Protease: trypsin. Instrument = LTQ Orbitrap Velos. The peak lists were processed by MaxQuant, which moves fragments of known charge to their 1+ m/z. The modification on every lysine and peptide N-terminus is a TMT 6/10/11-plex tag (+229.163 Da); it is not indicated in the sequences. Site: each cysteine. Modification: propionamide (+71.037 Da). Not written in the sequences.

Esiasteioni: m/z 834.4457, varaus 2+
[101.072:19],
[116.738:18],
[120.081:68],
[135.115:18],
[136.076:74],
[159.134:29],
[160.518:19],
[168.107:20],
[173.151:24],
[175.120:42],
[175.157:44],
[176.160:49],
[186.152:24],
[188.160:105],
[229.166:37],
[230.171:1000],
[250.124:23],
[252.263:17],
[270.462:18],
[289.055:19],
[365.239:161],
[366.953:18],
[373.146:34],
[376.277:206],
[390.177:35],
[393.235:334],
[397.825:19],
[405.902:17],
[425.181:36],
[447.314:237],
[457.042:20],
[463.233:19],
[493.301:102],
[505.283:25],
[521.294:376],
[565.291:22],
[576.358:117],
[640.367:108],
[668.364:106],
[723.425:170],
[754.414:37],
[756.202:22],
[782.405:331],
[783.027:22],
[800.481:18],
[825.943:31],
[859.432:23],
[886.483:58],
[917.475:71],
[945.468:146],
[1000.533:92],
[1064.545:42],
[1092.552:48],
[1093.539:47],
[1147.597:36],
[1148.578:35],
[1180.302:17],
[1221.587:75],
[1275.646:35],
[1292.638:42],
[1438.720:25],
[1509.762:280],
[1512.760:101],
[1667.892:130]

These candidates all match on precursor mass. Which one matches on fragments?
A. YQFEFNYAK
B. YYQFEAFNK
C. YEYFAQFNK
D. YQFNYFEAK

Which one? D, YQFNYFEAK.

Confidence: very high
Ions assigned:
y1+ 376.277
y2+ 447.314
y3+ 576.358
y4+ 723.425
y5+ 886.483
y6+ 1000.533
y7+ 1147.597
y8+ 1275.646
b1+ 393.235
b2+ 521.294
b3+ 668.364
b4+ 782.405
b5+ 945.468
b7+ 1221.587
a1+ 365.239
a2+ 493.301
a3+ 640.367
a4+ 754.414
a5+ 917.475
prec-NH3++ 825.943
prec+ 1667.892
int. QFN 390.177
int. FNY 425.181
imm Q 101.072
imm F 120.081
imm Y 136.076
whole tag 230.171